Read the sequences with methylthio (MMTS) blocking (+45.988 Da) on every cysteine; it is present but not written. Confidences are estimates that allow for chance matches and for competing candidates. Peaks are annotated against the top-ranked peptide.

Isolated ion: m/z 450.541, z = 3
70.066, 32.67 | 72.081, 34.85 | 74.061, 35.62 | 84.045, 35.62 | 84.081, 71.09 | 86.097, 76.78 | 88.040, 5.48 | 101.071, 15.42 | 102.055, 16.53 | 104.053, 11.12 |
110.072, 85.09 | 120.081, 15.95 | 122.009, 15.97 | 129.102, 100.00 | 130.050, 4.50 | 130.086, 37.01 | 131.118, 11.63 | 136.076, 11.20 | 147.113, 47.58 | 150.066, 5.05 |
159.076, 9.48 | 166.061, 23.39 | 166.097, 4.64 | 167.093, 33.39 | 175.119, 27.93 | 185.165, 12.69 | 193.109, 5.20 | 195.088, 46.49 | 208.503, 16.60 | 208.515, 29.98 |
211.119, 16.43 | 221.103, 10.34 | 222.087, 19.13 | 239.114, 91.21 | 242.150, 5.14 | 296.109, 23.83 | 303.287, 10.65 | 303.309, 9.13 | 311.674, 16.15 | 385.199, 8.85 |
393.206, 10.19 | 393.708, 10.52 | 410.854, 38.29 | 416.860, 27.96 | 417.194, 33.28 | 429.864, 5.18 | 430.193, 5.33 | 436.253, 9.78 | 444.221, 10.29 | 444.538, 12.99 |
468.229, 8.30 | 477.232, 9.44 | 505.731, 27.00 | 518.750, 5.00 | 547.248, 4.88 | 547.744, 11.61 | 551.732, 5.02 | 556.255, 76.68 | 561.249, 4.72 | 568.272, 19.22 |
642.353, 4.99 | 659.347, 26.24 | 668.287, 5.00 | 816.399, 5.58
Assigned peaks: 147.113: y1 +K, 74.061: y1++, 296.109: y2 +C, 668.287: y5 +PFQ, 505.731: y8++ +GER, 556.255: y9++ +T, 416.860: y10+++ +H, 239.114: b2 +TH, 129.102: y1-H2O, 130.086: y1-NH3, 547.248: y9-H2O++, 547.744: y9-NH3++, 221.103: b2-H2O, 518.750: b9-H2O++, 211.119: a2, 444.538: prec-H2O+++, 444.221: internal-TGER, 70.066: immonium P, 84.045: immonium E-H2O, 84.081: immonium K-NH3, 101.071: immonium Q, 102.055: immonium E, 110.072: immonium H, 120.081: immonium F, 417.194: y10+++ iso1
Proposed peptides: {"THTGERPFQCK": "99%"}
PTMs: only the fixed ones | Molecular formula: C56H88N18O17S2 | Monoisotopic mass: 1348.6016 Da | Bond coverage: 6 of 10 | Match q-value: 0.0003 | Protein's organism: Mus musculus | Precursor neutral mass: 1348.601 Da | Residues the ladder does not order: G4-R6, P7-Q9

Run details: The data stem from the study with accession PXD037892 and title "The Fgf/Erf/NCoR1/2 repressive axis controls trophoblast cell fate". Sample organism: Mus musculus. Sample details: strain: TSGFP trophoblast stem cell line; material: trophoblast stem cells; genotype: Tbl1x-3xFlag overexpression; treatment: PD0325901; dose: 3 µM; extract: anti-FLAG co-immunoprecipitation of nuclear extract, on-bead digest; method: Q Exactive HF. The protein sample was treated with trypsin for digestion. How were the ions fragmented? By HCD.